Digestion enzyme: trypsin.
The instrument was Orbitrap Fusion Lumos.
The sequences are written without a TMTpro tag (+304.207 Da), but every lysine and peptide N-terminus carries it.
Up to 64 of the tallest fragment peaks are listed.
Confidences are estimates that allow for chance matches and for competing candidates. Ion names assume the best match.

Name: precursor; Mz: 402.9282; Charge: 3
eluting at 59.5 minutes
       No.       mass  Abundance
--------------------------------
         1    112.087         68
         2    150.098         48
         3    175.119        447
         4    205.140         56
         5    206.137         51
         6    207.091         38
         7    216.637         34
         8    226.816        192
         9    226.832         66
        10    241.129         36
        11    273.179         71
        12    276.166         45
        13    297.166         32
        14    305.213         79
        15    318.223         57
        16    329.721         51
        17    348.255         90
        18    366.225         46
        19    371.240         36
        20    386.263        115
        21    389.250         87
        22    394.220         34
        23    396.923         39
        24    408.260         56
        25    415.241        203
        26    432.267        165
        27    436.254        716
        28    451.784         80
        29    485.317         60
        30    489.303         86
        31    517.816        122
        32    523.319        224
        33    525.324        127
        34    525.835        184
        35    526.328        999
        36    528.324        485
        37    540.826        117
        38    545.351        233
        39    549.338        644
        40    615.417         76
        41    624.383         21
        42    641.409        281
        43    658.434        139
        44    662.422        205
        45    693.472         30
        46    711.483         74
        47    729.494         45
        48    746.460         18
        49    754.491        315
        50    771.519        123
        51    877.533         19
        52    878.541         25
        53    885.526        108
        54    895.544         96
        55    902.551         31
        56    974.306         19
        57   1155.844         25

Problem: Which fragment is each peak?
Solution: 175.119 y(1) | 432.267 y(3) | 216.637 y(3)^2 | 545.351 y(4) | 273.179 y(4)^2 | 658.434 y(5) | 329.721 y(5)^2 | 771.519 y(6) | 386.263 y(6)^2 | 436.254 b(1) | 549.338 b(2) | 662.422 b(3) | 415.241 y(3)-17 | 528.324 y(4)-17 | 641.409 y(5)-17 | 754.491 y(6)-17 | 408.260 a(1) | 396.923 parent-18^3 | 371.240 internal LTR | 112.087 R-17 immonium | 305.213 tag ion

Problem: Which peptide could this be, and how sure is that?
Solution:
#1 MLILTRR: 99%

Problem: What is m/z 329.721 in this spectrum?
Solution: Assignment for m/z 329.721: y(5)^2, i.e. the last 5 residues (ILTRR), charge 2+.

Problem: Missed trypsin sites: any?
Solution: Missed cleavages: 1; C-terminal to R6.

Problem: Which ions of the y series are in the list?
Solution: y1, y3, y4, y5 and y6.

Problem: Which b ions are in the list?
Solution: b1, b2 and b3.